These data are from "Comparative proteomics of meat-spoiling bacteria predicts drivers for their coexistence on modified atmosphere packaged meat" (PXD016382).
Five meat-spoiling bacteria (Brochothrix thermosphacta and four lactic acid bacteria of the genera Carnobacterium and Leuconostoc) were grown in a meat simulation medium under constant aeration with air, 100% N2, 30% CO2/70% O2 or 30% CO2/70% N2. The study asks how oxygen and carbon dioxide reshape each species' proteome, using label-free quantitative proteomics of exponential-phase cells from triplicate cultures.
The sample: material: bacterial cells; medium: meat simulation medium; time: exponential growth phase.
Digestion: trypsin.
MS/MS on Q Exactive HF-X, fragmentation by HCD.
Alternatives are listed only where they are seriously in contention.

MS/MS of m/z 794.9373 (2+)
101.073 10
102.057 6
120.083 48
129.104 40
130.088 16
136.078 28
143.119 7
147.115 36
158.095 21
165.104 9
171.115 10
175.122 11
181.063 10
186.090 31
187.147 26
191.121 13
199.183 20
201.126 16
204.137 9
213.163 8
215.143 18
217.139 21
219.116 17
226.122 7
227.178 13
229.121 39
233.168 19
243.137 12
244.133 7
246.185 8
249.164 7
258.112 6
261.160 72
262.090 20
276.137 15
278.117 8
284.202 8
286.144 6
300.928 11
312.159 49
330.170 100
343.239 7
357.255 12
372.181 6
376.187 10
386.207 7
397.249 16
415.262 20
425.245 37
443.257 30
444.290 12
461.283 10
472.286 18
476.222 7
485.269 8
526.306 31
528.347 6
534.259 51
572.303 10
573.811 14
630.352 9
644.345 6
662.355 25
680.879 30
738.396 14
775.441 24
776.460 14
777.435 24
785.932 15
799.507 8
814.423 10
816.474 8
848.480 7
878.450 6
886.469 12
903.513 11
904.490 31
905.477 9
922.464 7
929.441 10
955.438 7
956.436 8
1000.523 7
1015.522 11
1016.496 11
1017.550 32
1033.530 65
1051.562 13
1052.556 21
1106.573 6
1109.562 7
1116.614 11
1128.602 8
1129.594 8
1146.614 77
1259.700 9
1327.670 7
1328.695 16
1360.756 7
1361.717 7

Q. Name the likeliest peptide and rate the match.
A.
1. LDTILEELKGTDNK 99%

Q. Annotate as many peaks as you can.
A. 102.057 [imm E], 129.104 [y1-18], 130.088 [y1-17], 147.115 [y1], 187.147 [int. TI-28], 199.183 [int. IL-28], 201.126 [a2], 215.143 [int. TI], 227.178 [int. IL], 229.121 [b2], 243.137 [int. LE], 244.133 [y2-17], 261.160 [y2], 312.159 [b3-18], 330.170 [b3], 372.181 [int. LEE], 376.187 [y3], 415.262 [a4], 425.245 [b4-18], 443.257 [b4], 485.269 [int. ILEE], 534.259 [y5], 573.811 [y10^2], 630.352 [y11^2], 644.345 [y6-18], 662.355 [y6], 680.879 [y12^2], 738.396 [y13^2], 775.441 [y7], 785.932 [precursor-18^2], 814.423 [b7], 886.469 [y8-18], 904.490 [y8], 1015.522 [y9-18], 1016.496 [y9-17], 1033.530 [y9], 1128.602 [y10-18], 1129.594 [y10-17], 1146.614 [y10], 1259.700 [y11], 1360.756 [y12]

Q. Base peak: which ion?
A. At m/z 330.170 the ion is b3, which denotes the first 3 residues (LDT), charge 1+.

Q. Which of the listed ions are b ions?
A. b2, b3, b4 and b7.

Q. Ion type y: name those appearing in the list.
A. y1, y2, y3, y5, y6, y7, y8, y9, y10, y11, y12 and y13.

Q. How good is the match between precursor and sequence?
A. m/z calculated: 794.9251. Resulting error: +15.4 ppm.